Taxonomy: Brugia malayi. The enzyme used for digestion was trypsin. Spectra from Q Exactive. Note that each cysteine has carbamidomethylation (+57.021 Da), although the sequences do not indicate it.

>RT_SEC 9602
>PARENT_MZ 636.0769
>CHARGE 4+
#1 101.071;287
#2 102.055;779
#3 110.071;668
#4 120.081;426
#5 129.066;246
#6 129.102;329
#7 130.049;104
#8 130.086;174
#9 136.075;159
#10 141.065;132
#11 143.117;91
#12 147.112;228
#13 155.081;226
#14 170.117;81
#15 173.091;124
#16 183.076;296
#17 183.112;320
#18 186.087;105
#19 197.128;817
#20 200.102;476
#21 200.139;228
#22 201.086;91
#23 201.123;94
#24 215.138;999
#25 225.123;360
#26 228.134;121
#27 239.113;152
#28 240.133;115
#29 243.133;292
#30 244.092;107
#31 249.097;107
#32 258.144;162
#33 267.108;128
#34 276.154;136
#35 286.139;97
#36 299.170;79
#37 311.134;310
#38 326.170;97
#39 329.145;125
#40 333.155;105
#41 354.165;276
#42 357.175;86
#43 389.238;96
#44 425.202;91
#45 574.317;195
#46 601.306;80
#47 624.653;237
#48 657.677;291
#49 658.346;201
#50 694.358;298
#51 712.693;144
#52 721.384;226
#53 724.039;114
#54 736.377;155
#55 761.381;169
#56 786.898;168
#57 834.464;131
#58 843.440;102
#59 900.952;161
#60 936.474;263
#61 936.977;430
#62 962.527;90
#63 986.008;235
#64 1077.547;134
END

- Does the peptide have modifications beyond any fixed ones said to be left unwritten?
  None.

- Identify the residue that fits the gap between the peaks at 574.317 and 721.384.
  The gap equals 147.067 and corresponds to phenylalanine (F), which has a residue mass of 147.068.

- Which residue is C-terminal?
  K, lysine.

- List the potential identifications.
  {"ELEAQVADLTHEKDQLFANLEK": "99%"}

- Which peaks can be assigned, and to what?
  {"imm(Q)": 101.071, "a1+": 102.055, "imm(H)": 110.071, "imm(F)": 120.081, "y1-H2O+": 129.102, "y1-NH3+": 130.086, "y1+": 147.112, "int EA-CO": 173.091, "int EA-H2O": 183.076, "int AN": 186.087, "int AQ": 200.102, "int QV-CO": 200.139, "int EA": 201.086, "a2+": 215.138, "b2-H2O+": 225.123, "int QV": 228.134, "int TH": 239.113, "b2+": 243.133, "int DQ": 244.092, "int HE-H2O": 249.097, "y2-H2O+": 258.144, "int HE": 267.108, "y2+": 276.154, "int VAD": 286.139, "int AQV": 299.170, "int EAQ-H2O": 311.134, "int EAQ": 329.145, "int FAN": 333.155, "b3-H2O+": 354.165, "int DQL": 357.175, "y3+": 389.238, "b4-H2O+": 425.202, "y5+": 574.317, "y16+++": 624.653, "y17+++": 657.677, "y6+": 721.384, "y19+++": 724.039, "y12++": 736.377, "y13++": 786.898, "y7+": 834.464, "y14++": 843.440, "y15++": 900.952, "y16++": 936.474, "y16++ M+1": 936.977, "y8+": 962.527, "y17++": 986.008, "y9+": 1077.547}

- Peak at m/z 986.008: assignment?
  m/z 986.008 corresponds to y17++, i.e. the last 17 residues (VADLTHEKDQLFANLEK), charge 2+.

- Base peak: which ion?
  m/z 215.138 is assigned as a2+, that is, the first 2 residues (EL), charge 1+, minus CO.

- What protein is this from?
  BMA-MYO-3 (Bma-myo-3, A0A1P6BIP7), residues 886 to 907.